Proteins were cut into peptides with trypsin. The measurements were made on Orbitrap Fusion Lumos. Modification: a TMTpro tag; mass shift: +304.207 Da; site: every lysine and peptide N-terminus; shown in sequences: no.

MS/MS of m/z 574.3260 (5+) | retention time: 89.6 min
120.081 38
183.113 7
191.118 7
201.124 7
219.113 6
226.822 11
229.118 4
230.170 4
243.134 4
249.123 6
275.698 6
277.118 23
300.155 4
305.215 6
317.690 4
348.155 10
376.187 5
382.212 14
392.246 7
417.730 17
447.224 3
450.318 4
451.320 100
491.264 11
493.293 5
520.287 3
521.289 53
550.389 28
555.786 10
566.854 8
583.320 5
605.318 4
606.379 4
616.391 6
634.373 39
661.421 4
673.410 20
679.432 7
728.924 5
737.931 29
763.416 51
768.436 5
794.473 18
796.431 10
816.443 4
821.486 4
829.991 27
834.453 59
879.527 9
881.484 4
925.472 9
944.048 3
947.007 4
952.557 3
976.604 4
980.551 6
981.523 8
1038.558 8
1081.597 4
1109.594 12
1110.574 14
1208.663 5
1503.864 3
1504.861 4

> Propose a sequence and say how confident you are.
SELEAFEVALENVRPTVEVK, confident, 99%

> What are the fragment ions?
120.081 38 Imm-F
183.113 7 int. TV-H2O
191.118 7 int. AF-CO
201.124 7 int. TV
219.113 6 int. AF
226.822 11 ?
229.118 4 int. EV
230.170 4 ?
243.134 4 int. EL
249.123 6 int. FE-CO
275.698 6 y2^2
277.118 23 int. FE
300.155 4 int. EVA
305.215 6 tag ion
317.690 4 ?
348.155 10 int. EAF
376.187 5 int. FEV
382.212 14 ?
392.246 7 b1
417.730 17 ?
447.224 3 int. AFEV
450.318 4 ?
451.320 100 y1
491.264 11 ?
493.293 5 a2
520.287 3 ?
521.289 53 b2
550.389 28 y2
555.786 10 ?
566.854 8 y7^2
583.320 5 ?
605.318 4 ?
606.379 4 a3
616.391 6 y8^2
634.373 39 b3
661.421 4 y3-H2O
673.410 20 y9^2
679.432 7 y3
728.924 5 y10-H2O^2
737.931 29 y10^2
763.416 51 b4
768.436 5 ?
794.473 18 y11^2
796.431 10 ?
816.443 4 b5-H2O
821.486 4 y12-NH3^2
829.991 27 y12^2
834.453 59 b5
879.527 9 y13^2
881.484 4 ?
925.472 9 ?
944.048 3 y14^2
947.007 4 ?
952.557 3 ?
976.604 4 y6
980.551 6 ?
981.523 8 b6
1038.558 8 ?
1081.597 4 ?
1109.594 12 ?
1110.574 14 b7
1208.663 5 ?
1503.864 3 ?
1504.861 4 ?

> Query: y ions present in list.
y1, y2, y3, y6, y7, y8, y9, y10, y11, y12, y13 and y14.